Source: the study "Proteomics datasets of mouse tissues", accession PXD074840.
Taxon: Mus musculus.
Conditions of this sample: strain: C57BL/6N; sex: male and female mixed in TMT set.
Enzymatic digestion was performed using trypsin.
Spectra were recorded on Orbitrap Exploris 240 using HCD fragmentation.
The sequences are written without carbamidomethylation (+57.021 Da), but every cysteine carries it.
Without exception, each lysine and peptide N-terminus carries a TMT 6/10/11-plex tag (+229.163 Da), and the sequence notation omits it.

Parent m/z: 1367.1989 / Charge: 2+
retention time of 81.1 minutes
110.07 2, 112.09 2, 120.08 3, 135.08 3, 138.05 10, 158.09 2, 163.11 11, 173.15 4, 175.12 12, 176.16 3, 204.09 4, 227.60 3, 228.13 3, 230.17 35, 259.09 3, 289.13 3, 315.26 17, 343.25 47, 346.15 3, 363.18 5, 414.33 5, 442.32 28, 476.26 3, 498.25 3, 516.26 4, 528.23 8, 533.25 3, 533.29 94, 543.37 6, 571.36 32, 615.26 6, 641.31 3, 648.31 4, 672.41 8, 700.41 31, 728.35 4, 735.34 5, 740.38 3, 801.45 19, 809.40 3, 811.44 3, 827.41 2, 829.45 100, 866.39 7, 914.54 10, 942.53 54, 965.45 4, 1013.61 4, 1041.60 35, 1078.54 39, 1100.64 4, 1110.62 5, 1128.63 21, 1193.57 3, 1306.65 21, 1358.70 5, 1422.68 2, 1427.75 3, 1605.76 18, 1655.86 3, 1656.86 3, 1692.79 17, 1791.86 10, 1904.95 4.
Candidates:
1. LVEEEIVSPSDLDLVMSDGLGMR | 0.99
Modified residues: only the fixed ones; Molecular formula: C114[13C]4H198N27[15N]O41S2; Calculated mass: 2732.3815 Da; Precursor error: +0.6 ppm; Intensity explained: 91%; Bonds covered: 19 of 22; Protein match: Lambda-crystallin homolog (Cryl1, Q99KP3); Residues: 209-231; Order taken from the database: P9-D11, G21-M22
Marked peaks: [(112.09, "R-NH3 immonium"), (158.09, "y1-NH3"), (175.12, "y1"), (228.13, "internal GLG"), (230.17, "cleaved tag"), (259.09, "internal EE"), (289.13, "y2-NH3"), (315.26, "a1"), (343.25, "b1"), (346.15, "y3-NH3"), (363.18, "y3"), (414.33, "a2"), (442.32, "b2"), (476.26, "y4"), (516.26, "y5-NH3"), (528.23, "internal PSDLD"), (533.29, "y5"), (543.37, "a3"), (571.36, "b3"), (641.31, "internal PSDLDL"), (648.31, "y6"), (672.41, "a4"), (700.41, "b4"), (735.34, "y7"), (801.45, "a5"), (811.44, "b5-H2O"), (829.45, "b5"), (866.39, "y8"), (914.54, "a6"), (942.53, "b6"), (965.45, "y9"), (1013.61, "a7"), (1041.60, "b7"), (1078.54, "y10"), (1100.64, "a8"), (1110.62, "b8-H2O"), (1128.63, "b8"), (1193.57, "y11"), (1306.65, "y12"), (1427.75, "b11"), (1605.76, "y15"), (1655.86, "b13"), (1656.86, "b13 M+1"), (1692.79, "y16"), (1791.86, "y17"), (1904.95, "y18")]